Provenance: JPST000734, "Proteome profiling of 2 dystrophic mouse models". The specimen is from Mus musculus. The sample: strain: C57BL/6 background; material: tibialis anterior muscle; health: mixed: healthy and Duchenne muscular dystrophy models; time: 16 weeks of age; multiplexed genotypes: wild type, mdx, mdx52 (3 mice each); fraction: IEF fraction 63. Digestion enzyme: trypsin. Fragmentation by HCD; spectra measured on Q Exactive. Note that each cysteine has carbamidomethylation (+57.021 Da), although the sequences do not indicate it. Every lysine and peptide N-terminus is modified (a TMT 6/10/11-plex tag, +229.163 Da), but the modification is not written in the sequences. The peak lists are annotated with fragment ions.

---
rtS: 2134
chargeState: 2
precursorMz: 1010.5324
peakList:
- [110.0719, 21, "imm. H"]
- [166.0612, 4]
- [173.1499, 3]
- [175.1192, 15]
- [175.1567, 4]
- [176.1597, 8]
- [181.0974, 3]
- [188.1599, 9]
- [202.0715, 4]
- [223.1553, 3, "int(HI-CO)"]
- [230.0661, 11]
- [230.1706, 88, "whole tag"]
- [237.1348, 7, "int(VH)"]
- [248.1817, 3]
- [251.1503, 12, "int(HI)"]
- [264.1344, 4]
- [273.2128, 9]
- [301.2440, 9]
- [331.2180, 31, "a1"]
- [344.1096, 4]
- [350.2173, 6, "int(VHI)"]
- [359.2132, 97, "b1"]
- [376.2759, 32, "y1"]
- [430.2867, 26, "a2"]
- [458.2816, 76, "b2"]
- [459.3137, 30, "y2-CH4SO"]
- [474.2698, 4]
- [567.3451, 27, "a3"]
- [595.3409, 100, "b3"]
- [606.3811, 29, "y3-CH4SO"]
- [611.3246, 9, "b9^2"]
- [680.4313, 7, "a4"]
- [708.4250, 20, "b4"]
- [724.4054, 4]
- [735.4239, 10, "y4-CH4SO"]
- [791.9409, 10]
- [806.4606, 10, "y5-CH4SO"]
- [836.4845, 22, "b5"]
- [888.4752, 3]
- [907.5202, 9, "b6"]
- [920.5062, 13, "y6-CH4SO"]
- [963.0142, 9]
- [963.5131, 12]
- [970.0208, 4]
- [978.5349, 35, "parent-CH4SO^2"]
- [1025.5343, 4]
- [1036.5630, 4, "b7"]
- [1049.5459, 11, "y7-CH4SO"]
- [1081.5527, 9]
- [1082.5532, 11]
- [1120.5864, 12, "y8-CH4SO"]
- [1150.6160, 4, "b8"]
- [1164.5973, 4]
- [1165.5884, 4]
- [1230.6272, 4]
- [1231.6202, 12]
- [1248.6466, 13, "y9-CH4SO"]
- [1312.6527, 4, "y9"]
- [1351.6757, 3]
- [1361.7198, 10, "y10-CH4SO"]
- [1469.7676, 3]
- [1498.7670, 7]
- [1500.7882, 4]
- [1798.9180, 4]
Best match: EVHIQAENAEFM[Oxidation]K (firm)
Calculated mass: 2019.0501 Da
Precursor mass error: +0.1 ppm
Explained intensity: 79%
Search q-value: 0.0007
Source protein: Heme oxygenase 1 (Hmox1, P14901)
Residues: 23-35
Observed mass: 2019.050 Da
Order not shown by the fragments: E10-M12